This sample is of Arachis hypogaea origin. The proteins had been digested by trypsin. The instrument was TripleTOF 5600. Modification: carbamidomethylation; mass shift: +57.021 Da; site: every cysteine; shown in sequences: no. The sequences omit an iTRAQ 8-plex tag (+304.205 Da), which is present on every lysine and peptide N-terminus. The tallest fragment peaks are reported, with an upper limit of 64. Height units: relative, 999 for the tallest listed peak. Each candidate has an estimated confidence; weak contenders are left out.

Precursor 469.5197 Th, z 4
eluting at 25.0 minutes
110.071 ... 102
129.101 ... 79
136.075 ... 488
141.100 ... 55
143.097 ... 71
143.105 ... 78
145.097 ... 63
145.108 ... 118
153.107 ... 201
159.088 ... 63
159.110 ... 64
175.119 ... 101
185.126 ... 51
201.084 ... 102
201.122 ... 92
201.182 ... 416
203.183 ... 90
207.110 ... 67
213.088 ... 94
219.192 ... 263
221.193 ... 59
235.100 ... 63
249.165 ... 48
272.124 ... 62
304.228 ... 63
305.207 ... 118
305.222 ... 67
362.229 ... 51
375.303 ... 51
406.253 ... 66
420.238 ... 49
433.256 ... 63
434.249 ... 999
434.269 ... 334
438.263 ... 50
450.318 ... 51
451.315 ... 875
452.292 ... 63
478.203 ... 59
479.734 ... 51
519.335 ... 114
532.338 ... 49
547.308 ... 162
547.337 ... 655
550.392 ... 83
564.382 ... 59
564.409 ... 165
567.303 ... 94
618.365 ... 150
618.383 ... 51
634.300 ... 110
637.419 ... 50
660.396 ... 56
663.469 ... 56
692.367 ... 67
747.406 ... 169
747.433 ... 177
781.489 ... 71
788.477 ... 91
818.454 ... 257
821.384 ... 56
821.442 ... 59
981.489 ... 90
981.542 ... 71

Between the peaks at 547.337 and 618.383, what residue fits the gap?
A difference of 71.046 is observed; it matches alanine (A), residue mass 71.037.

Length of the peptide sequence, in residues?
12 amino acid residues.

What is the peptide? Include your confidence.
EIAEAYLGSSVK
Estimated probability: 0.99

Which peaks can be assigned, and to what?
imm(Y) = 136.075 | internal-IA = 185.126 | internal-AEA = 272.124 | a1 = 406.253 | b1 = 434.249 | y1 = 451.315 | a2 = 519.335 | b2 = 547.337 | y2 = 550.392 | b3 = 618.383 | y3 = 637.419 | b4 = 747.406 | b5 = 818.454

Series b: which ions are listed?
b1, b2, b3, b4 and b5.

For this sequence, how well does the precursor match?
We calculate m/z 469.5225, so the error is -6.0 ppm.

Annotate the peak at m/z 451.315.
What appears at m/z 451.315 is y1, namely the last residue (K), charge 1+.